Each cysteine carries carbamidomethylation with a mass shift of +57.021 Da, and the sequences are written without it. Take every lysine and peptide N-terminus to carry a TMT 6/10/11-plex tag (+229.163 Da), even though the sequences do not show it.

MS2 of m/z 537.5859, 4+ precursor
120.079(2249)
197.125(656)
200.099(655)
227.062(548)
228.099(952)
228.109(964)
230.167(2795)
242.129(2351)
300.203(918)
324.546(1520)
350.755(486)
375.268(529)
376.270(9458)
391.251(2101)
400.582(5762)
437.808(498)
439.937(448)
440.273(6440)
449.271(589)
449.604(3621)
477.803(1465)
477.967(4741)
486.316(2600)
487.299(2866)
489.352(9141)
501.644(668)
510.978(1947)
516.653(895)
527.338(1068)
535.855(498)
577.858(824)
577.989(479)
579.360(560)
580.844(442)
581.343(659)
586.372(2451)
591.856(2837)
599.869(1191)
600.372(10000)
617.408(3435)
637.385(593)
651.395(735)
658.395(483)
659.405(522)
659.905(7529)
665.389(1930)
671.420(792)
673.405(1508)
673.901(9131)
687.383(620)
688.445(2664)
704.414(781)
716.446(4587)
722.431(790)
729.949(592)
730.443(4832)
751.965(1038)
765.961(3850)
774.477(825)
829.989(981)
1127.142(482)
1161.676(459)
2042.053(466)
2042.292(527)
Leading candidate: LKRDVEFLAQLK
Match probability: 0.99
Next best: n/a
Chemical formula: C91[13C]12H174N21[15N]3O24; Calculated monoisotopic mass: 2146.3446 Da; Explained intensity: 65%; Cleavages seen: 8 of 11; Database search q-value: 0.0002; Source protein: Phosphatidylinositol 5-phosphate 4-kinase type-2 beta (Pip4k2b, Q80XI4); Residues: 264-275; Protein's organism: Mus musculus; Neutral mass: 2146.314 Da; Order not fixed by the main ion series: L1-K2, R3-D4, V5-E6
Peak identities:
120.079(2249) (imm. F)
197.125(656) (unknown)
200.099(655) (int AQ)
227.062(548) (unknown)
228.099(952) (unknown)
228.109(964) (unknown)
230.167(2795) (cleaved tag)
242.129(2351) (unknown)
300.203(918) (unknown)
324.546(1520) (b4(3+))
350.755(486) (b2(2+))
375.268(529) (unknown)
376.270(9458) (y1)
391.251(2101) (unknown)
400.582(5762) (b6(3+))
437.808(498) (unknown)
439.937(448) (unknown)
440.273(6440) (unknown)
449.271(589) (unknown)
449.604(3621) (b7(3+))
477.803(1465) (b4-NH3(2+))
477.967(4741) (unknown)
486.316(2600) (b4(2+))
487.299(2866) (b8(3+))
489.352(9141) (y2)
501.644(668) (unknown)
510.978(1947) (b9(3+))
516.653(895) (unknown)
527.338(1068) (b5-NH3(2+))
535.855(498) (unknown)
577.858(824) (unknown)
577.989(479) (unknown)
579.360(560) (unknown)
580.844(442) (unknown)
581.343(659) (unknown)
586.372(2451) (unknown)
591.856(2837) (b6-NH3(2+))
599.869(1191) (unknown)
600.372(10000) (b6(2+))
617.408(3435) (y3)
637.385(593) (unknown)
651.395(735) (unknown)
658.395(483) (unknown)
659.405(522) (unknown)
659.905(7529) (unknown)
665.389(1930) (b7-NH3(2+))
671.420(792) (y4-NH3)
673.405(1508) (unknown)
673.901(9131) (b7(2+))
687.383(620) (unknown)
688.445(2664) (y4)
704.414(781) (unknown)
716.446(4587) (parent(3+))
722.431(790) (unknown)
729.949(592) (unknown)
730.443(4832) (b8(2+))
751.965(1038) (unknown)
765.961(3850) (b9(2+))
774.477(825) (unknown)
829.989(981) (b10(2+))
1127.142(482) (unknown)
1161.676(459) (unknown)
2042.053(466) (unknown)
2042.292(527) (unknown)

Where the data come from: Species sampled: Mus musculus. Experimental condition: run type: fraction series; material: striatum; mixed conditions: vehicle + L-dopa and sitagliptin + L-dopa; fraction: fraction 03. The enzyme used for digestion was trypsin. Acquired on Orbitrap Exploris 240 with HCD.